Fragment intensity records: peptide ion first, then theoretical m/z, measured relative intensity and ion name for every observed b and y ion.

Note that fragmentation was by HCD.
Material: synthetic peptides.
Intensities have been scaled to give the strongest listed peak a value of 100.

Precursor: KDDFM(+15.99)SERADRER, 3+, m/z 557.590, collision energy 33
{175.119, 100}(y1+) {230.635, 20}(y3++) {244.129, 15}(b2+) {304.162, 10}(y2+) {323.667, 3}(y5++)
{359.156, 25}(b3+) {401.718, 19}(y6++) {460.263, 23}(y3+) {466.239, 4}(y7++) {506.225, 4}(b4+)
{509.755, 11}(y8++) {513.221, 2}(b8++) {575.290, 2}(y4+) {583.273, 10}(y9++) {606.253, 7}(b10++)
{646.327, 3}(y5+) {656.807, 33}(y10++) {684.304, 10}(b11++) {714.320, 45}(y11++) {748.825, 22}(b12++)
{771.834, 83}(y12++) {1211.500, 3}(b10+)

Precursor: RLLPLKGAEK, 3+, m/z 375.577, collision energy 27
{147.113, 14}(y1+) {192.142, 1}(b3++) {240.668, 6}(b4++) {266.658, 8}(y5++) {270.192, 12}(b2+)
{276.155, 4}(y2+) {347.193, 4}(y3+) {361.258, 1}(b6++) {371.727, 10}(y7++) {383.277, 100}(b3+)
{389.769, 4}(b7++) {404.214, 61}(y4+) {425.287, 4}(b8++) {428.269, 1}(y8++) {480.329, 3}(b4+)
{489.808, 8}(b9++) {532.309, 35}(y5+) {593.413, 44}(b5+) {645.393, 7}(y6+) {721.508, 2}(b6+)
{742.446, 4}(y7+) {778.530, 1}(b7+) {855.530, 1}(y8+)

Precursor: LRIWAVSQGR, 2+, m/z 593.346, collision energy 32
{175.119, 49}(y1+) {232.140, 8}(y2+) {270.192, 48}(b2+) {360.199, 6}(y3+) {370.234, 3}(b6++)
{383.277, 9}(b3+) {447.231, 28}(y4+) {536.804, 14}(y9++) {546.299, 30}(y5+) {569.356, 13}(b4+)
{617.337, 61}(y6+) {640.393, 20}(b5+) {739.461, 52}(b6+) {803.416, 85}(y7+) {826.493, 18}(b7+)
{916.500, 100}(y8+) {954.552, 15}(b8+) {1011.573, 28}(b9+)

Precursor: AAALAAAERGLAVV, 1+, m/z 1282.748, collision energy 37
{143.081, 29}(b2+) {214.119, 100}(b3+) {217.155, 3}(y2+) {327.203, 81}(b4+) {398.240, 99}(b5+)
{469.277, 82}(b6+) {540.314, 37}(b7+) {614.398, 65}(y6+) {669.357, 17}(b8+) {743.441, 9}(y7+)
{814.478, 11}(y8+) {825.458, 51}(b9+) {882.479, 12}(b10+) {885.515, 10}(y9+) {956.552, 9}(y10+)
{995.563, 7}(b11+) {1066.600, 16}(b12+) {1069.636, 4}(y11+) {1165.669, 22}(b13+)

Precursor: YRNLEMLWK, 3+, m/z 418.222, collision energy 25
{147.113, 27}(y1+) {223.642, 4}(y3++) {274.153, 9}(b4++) {289.162, 5}(y4++) {320.172, 10}(b2+)
{333.192, 56}(y2+) {338.674, 14}(b5++) {434.215, 78}(b3+) {446.276, 41}(y3+) {547.299, 71}(b4+)
{577.317, 100}(y4+) {676.341, 43}(b5+) {706.359, 24}(y5+) {807.382, 11}(b6+)

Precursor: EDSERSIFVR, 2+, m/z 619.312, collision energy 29
{175.119, 25}(y1+) {274.187, 2}(y2+) {389.240, 11}(y6++) {409.188, 1}(b7++) {421.256, 4}(y3+)
{482.722, 1}(b8++) {497.277, 100}(y8++) {534.340, 2}(y4+) {554.791, 19}(y9++) {617.253, 2}(b5+)
{621.372, 8}(y5+) {817.369, 2}(b7+) {964.437, 8}(b8+) {1063.505, 14}(b9+)

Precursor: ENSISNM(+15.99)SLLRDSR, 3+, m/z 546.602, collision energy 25
{175.119, 1}(y1+) {244.093, 3}(b2+) {262.151, 11}(y2+) {267.143, 1}(y4++) {323.685, 1}(y5++)
{331.125, 2}(b3+) {423.743, 2}(y7++) {444.209, 1}(b4+) {497.261, 3}(y8++) {554.282, 14}(y9++)
{597.798, 100}(y10++) {654.340, 14}(y11++) {697.856, 26}(y12++) {754.878, 2}(y13++)

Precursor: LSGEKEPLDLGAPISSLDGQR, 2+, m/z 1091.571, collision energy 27
{175.119, 8}(y1+) {201.123, 3}(b2+) {258.145, 4}(b3+) {360.199, 62}(y3+) {387.187, 19}(b4+)
{475.226, 7}(y4+) {515.282, 21}(b5+) {588.310, 2}(y5+) {644.325, 100}(b6+) {675.342, 6}(y6+)
{741.378, 3}(b7+) {762.374, 13}(y7+) {769.912, 3}(y15++) {854.462, 13}(b8+) {875.458, 3}(y8+)
{898.481, 18}(y17++) {969.489, 43}(b9+) {972.511, 61}(y9+) {991.513, 17}(y19++) {1035.029, 10}(y20++)
{1043.548, 12}(y10+) {1082.573, 54}(b10+) {1100.569, 41}(y11+) {1139.594, 6}(b11+) {1210.631, 30}(b12+)
{1213.654, 61}(y12+) {1328.680, 17}(y13+) {1420.768, 5}(b14+) {1441.765, 3}(y14+) {1507.800, 2}(b15+)
{1538.817, 98}(y15+) {1667.860, 17}(y16+) {1707.916, 2}(b17+) {1795.955, 4}(y17+) {1822.943, 12}(b18+)

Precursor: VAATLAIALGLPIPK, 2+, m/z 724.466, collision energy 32
{147.113, 6}(y1+) {171.113, 29}(b2+) {242.150, 21}(b3+) {244.166, 100}(y2+) {343.198, 17}(b4+)
{357.250, 3}(y3+) {454.302, 56}(y4+) {456.282, 13}(b5+) {527.319, 18}(b6+) {567.386, 15}(y5+)
{624.408, 49}(y6+) {640.403, 11}(b7+) {711.440, 9}(b8+) {737.492, 36}(y7+) {808.529, 64}(y8+)
{824.524, 4}(b9+) {881.545, 7}(b10+) {921.613, 52}(y9+) {992.650, 65}(y10+) {1105.734, 16}(y11+)
{1206.782, 12}(y12+) {1277.819, 9}(y13+) {1348.856, 3}(y14+)

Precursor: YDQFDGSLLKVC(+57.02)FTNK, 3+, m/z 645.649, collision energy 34
{147.113, 52}(y1+) {261.156, 68}(y2+) {279.098, 85}(b2+) {362.203, 45}(y3+) {407.156, 50}(b3+)
{448.737, 24}(y7++) {505.279, 20}(y8++) {509.272, 30}(y4+) {554.225, 3}(b4+) {561.821, 11}(y9++)
{605.337, 13}(y10++) {633.847, 66}(y11++) {669.302, 85}(y5+) {691.361, 73}(y12++) {764.895, 75}(y13++)
{768.371, 100}(y6+) {828.924, 24}(y14++) {886.438, 38}(y15++) {896.466, 90}(y7+) {1009.550, 56}(y8+)
{1122.634, 25}(y9+) {1209.666, 9}(y10+) {1266.688, 21}(y11+) {1381.714, 20}(y12+)